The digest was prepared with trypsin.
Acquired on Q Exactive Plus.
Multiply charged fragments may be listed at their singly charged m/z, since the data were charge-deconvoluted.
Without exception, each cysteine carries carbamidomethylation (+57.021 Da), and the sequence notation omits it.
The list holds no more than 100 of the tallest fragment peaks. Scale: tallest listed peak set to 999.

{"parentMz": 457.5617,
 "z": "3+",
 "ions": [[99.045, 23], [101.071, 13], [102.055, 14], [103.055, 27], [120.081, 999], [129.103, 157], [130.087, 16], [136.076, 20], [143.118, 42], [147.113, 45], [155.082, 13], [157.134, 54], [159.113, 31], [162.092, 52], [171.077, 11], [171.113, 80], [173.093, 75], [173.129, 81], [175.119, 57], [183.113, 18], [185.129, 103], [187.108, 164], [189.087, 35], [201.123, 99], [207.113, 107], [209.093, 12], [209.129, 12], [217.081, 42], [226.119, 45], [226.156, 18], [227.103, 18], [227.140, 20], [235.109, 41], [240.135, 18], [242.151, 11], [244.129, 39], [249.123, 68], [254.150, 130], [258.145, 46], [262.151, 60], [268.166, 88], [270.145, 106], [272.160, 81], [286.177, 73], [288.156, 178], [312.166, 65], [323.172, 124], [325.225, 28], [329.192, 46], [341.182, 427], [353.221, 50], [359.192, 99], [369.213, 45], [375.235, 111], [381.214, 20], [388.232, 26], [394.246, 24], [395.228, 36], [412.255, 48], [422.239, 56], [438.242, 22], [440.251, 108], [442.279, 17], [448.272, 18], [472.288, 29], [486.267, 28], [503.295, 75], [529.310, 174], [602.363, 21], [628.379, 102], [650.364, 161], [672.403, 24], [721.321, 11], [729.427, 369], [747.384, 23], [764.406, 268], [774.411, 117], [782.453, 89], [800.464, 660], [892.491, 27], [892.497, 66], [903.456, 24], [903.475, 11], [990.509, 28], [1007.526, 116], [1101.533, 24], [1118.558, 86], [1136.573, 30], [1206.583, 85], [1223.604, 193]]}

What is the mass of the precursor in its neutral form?
Taking the proton mass 1.00728 off the m/z and then multiplying by 3 gives 1369.663 Da.

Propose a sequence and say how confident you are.
* FSEDKNFQLSR - 99%

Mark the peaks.
175.119: y1+, 262.151: y2+, 375.235: y3+, 503.295: y4+, 650.364: y5+, 764.406: y6+, 892.497: y7+, 1007.526: y8+, 1136.573: y9+, 1223.604: y10+, 235.109: b2+, 721.321: b6+, 486.267: y4-NH3+, 747.384: y6-NH3+, 438.242: y7-NH3++, 990.509: y8-NH3+, 1118.558: y9-H2O+, 1206.583: y10-NH3+, 207.113: a2+, 101.071: imm(Q), 102.055: imm(E), 120.081: imm(F)